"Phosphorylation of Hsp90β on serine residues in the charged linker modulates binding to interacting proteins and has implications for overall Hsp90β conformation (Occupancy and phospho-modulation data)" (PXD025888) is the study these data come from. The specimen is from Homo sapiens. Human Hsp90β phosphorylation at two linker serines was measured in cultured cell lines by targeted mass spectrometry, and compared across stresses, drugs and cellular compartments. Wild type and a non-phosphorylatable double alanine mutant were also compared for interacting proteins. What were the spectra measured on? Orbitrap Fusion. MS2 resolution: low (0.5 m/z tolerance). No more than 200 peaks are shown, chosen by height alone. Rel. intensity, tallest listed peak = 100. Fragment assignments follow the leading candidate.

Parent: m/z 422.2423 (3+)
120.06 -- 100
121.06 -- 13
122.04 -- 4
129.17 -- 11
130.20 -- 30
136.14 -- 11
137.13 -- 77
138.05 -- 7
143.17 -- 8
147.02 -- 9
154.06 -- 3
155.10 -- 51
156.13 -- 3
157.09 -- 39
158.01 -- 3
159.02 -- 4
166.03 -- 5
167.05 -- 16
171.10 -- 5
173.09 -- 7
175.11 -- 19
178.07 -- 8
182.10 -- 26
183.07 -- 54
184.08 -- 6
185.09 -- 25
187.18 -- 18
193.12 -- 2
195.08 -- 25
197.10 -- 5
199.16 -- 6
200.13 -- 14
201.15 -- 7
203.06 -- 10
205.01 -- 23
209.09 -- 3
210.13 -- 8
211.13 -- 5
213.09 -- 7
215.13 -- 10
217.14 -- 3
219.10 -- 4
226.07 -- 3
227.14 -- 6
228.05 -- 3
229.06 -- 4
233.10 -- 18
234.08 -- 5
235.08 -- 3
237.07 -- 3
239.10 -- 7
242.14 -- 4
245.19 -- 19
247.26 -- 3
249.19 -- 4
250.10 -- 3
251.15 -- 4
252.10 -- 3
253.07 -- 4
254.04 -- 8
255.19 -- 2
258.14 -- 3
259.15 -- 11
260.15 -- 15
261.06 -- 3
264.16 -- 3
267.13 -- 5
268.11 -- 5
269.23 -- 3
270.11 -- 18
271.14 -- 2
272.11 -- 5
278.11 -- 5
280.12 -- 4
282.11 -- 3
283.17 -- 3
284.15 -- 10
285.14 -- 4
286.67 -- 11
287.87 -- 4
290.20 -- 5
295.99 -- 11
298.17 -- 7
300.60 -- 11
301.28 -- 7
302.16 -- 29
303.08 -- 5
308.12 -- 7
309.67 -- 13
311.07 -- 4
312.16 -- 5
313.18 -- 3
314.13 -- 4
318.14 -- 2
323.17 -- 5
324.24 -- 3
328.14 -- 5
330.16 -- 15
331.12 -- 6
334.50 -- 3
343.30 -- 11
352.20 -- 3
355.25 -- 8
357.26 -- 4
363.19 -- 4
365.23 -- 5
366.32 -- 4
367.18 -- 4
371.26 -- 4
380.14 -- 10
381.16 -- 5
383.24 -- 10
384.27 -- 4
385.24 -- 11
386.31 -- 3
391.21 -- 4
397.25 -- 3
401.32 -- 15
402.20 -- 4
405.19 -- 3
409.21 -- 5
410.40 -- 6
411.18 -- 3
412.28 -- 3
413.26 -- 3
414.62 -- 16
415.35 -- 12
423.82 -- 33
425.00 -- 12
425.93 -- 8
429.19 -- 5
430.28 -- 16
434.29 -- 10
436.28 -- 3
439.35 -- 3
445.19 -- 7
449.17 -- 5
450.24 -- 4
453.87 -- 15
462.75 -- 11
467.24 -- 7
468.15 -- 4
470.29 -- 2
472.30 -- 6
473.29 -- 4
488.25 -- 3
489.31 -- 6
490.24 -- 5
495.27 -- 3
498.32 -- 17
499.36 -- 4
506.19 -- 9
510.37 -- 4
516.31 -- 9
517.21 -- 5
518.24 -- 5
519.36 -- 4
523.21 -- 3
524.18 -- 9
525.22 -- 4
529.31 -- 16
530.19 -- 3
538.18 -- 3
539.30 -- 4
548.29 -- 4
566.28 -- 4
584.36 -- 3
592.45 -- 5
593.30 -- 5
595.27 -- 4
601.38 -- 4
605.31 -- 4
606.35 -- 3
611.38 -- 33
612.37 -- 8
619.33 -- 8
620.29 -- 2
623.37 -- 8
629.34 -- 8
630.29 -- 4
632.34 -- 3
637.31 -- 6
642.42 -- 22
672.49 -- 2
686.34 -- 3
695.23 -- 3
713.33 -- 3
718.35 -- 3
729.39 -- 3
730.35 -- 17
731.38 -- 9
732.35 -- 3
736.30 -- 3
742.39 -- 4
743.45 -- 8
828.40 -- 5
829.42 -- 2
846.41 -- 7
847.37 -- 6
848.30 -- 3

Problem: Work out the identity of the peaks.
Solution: 155.10 is y1 +K(+8), 302.16 is y2 +F, 401.32 is y3 +V, 516.31 is y4 +D, 629.34 is y5 +L, 730.35 is y6 +T, 434.29 is y7²⁺ +H, 462.75 is y8²⁺ +G, 137.13 is y1-H2O, 383.24 is y3-H2O, 200.13 is a2, 120.06 is immonium F, 402.20 is y3+i, 630.29 is y5+i, 731.38 is y6+i

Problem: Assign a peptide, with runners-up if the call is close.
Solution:
  QVLGHTLDVFK(+8)	0.99

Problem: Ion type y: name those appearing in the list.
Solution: y1, y2, y3, y4, y5, y6, y7 and y8.

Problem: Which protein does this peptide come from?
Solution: DNA topoisomerase 3-beta-1 (TOP3B, O95985), residues 580 to 590.